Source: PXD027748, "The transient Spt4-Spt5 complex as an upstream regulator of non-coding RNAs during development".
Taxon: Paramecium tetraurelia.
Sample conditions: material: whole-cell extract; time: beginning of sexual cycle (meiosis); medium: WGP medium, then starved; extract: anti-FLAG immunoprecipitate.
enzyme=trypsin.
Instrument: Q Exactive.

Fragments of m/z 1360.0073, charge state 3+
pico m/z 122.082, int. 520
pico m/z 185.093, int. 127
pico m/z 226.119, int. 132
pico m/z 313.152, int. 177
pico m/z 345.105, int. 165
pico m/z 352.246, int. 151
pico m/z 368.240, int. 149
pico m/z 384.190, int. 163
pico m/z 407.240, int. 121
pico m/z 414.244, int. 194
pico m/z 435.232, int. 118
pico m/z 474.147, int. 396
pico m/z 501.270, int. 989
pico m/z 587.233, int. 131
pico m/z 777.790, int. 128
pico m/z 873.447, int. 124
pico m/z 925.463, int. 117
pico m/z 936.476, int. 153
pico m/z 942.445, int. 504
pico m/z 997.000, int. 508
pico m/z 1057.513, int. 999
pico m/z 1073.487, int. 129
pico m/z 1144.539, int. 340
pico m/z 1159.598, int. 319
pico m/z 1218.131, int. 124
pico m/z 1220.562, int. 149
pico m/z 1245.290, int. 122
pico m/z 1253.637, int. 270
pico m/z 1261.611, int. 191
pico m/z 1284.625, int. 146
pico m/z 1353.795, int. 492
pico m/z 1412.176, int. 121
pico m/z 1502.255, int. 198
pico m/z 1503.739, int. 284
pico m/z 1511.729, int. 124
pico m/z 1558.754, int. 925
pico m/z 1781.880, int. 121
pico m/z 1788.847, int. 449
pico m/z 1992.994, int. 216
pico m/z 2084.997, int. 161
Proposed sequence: NDDELNKLMANTTIADGGVLPSIHPQLYPSKEDPSQAV
Reliability: fairly confident, 90%
Also possible: none
Monoisotopic mass: 4077.0001 Da
Precursor error: -0.0 ppm
Source protein: Histone H2A (GSPATT00013999001, A0BED6)
Protein positions: 96-133
Species: Paramecium tetraurelia
Peak labels:
185.09,int(PS)
226.12,int(PQ)
313.15,int(PSQ)
345.11,b3
384.19,int(PSQA)
435.23,int(PSIH)
474.15,b4
501.27,y5
587.23,b5
873.45,y8
942.45,b8
997.00,y18++
1057.51,y10
1073.49,b9
1144.54,b10
1220.56,y11
1502.26,b28-H2O++
1558.75,y14
1992.99,y18